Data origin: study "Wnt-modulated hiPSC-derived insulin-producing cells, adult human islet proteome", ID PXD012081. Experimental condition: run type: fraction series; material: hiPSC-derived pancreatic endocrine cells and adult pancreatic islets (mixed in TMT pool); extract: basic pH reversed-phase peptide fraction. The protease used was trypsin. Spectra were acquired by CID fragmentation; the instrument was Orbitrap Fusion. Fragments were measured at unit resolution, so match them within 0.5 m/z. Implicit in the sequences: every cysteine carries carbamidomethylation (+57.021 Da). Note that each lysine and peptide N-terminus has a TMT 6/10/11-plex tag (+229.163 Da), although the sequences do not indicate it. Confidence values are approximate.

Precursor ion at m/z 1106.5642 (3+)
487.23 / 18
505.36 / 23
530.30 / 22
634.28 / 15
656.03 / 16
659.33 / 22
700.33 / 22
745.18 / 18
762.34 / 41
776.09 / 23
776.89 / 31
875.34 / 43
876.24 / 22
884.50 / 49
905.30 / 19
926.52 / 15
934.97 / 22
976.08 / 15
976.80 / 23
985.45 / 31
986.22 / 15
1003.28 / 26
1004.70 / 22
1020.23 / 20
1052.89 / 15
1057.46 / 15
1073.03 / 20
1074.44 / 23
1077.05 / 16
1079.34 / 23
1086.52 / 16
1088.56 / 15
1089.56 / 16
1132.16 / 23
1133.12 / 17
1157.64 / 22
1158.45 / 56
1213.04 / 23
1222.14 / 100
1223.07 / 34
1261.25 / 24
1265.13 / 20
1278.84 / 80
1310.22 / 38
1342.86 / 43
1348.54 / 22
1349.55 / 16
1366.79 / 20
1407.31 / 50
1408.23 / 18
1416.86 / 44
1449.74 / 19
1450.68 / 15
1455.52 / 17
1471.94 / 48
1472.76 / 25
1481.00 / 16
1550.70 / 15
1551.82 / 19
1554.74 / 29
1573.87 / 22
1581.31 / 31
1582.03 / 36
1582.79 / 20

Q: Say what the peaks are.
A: 487.23 b2 or y2-H2O, 505.36 y2, 634.28 y3, 700.33 b4, 745.18 y4-NH3, 762.34 y4, 776.09 b11 2+ or y11 2+, 875.34 y5, 876.24 y5 isotope, 884.50 b13 2+, 934.97 b14 2+, 985.45 b15 2+, 1003.28 y6, 1004.70 y15 2+, 1158.45 b18 2+, 1213.04 b19-H2O 2+, 1222.14 b19 2+, 1261.25 y19 2+ or y8, 1278.84 b20 2+, 1342.86 b21 2+, 1348.54 y9, 1349.55 y9 isotope, 1366.79 y21 2+, 1407.31 b22 2+, 1449.74 y10, 1450.68 y10 isotope, 1471.94 b23 2+, 1481.00 y23 2+, 1550.70 y11, 1551.82 b11

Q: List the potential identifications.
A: QEVNPVRQEIESETTSEEQIQEEK
Certainty: 0.99

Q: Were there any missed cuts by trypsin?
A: Missed cleavage count: 1; located after R7.

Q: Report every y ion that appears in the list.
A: y2, y3, y4, y5, y6, y9, y10, y11, y15, y21 and y23.

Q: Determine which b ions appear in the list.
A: b4, b11, b13, b14, b15, b18, b19, b20, b21, b22 and b23.

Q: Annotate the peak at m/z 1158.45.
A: That's b18 2+ at m/z 1158.45, in other words the first 18 residues (QEVNPVRQEIESETTSEE), charge 2+.